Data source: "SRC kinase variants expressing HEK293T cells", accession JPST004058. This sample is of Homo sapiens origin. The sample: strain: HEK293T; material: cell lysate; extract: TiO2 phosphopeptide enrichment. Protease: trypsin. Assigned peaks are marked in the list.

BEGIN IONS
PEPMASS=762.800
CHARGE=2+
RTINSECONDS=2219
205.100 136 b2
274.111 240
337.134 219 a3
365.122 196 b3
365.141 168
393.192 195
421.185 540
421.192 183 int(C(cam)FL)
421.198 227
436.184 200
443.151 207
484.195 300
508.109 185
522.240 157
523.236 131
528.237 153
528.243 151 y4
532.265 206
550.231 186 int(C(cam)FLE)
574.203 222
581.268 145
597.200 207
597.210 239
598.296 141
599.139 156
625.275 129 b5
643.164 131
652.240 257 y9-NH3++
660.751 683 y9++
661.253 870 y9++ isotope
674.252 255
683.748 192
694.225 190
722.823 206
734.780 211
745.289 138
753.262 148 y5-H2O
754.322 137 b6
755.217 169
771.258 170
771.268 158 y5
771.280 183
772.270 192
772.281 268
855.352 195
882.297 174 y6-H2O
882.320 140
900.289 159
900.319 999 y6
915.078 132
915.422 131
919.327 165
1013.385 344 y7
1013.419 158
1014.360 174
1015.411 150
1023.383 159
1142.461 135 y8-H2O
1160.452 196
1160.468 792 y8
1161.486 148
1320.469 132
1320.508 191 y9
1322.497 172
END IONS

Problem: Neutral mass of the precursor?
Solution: Take the m/z, subtract 1.00728, multiply what remains by 2, and you get 1523.585 Da.

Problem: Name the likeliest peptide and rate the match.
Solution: {"GFC(cam)FLEY(ph)EDHK": 0.99}